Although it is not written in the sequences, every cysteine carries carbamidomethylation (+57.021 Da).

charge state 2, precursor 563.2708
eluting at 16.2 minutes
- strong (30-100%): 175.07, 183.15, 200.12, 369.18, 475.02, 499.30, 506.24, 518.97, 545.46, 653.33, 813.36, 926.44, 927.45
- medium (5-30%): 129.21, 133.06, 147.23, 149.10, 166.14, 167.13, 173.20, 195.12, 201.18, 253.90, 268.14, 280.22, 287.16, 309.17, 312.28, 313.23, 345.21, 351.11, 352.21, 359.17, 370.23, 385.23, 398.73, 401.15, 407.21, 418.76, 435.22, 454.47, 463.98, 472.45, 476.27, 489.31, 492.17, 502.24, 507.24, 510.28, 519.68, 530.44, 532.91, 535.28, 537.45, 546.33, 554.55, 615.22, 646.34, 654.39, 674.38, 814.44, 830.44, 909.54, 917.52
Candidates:
* AQLCFHGHR | 99%
Elemental formula: C48H72N18O12S | Theoretical neutral mass: 1124.5298 Da | Matched intensity: 50% | Bond coverage: 7 of 8 | Neutral mass: 1124.527 Da | Specificity: one end was not made by the enzyme | Order not shown by the fragments: A1-Q2
Peak annotations: 175.07 y1, 183.15 b2-17, 200.12 b2, 312.28 y2, 313.23 b3, 369.18 y3, 370.23 y3 13C, 407.21 y6^2, 463.98 y7^2, 506.24 y4, 507.24 y4 13C, 554.55 parent-18^2, 653.33 y5, 654.39 y5 13C, 813.36 y6, 926.44 y7, 927.45 y7 13C

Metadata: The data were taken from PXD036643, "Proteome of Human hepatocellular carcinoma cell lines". Species sampled: Homo sapiens. Cells lysed in T-PER with sonication, FASP trypsin digestion, high-pH reversed-phase tip fractionation into six fractions; nanoLC C18 80-min gradient on Orbitrap Fusion Lumos, DDA with HCD and ion-trap MS2. The sample: run type: fraction series; strain: HCCLM3; material: cultured cells; health: hepatocellular carcinoma; medium: DMEM with 10% fetal bovine serum; extract: whole-cell lysate tryptic peptides, high-pH reversed-phase fractionated; fraction: 4. The peptides result from digestion with trypsin. Which fragmentation method? HCD. Expect fragment mass errors of up to 0.5 m/z.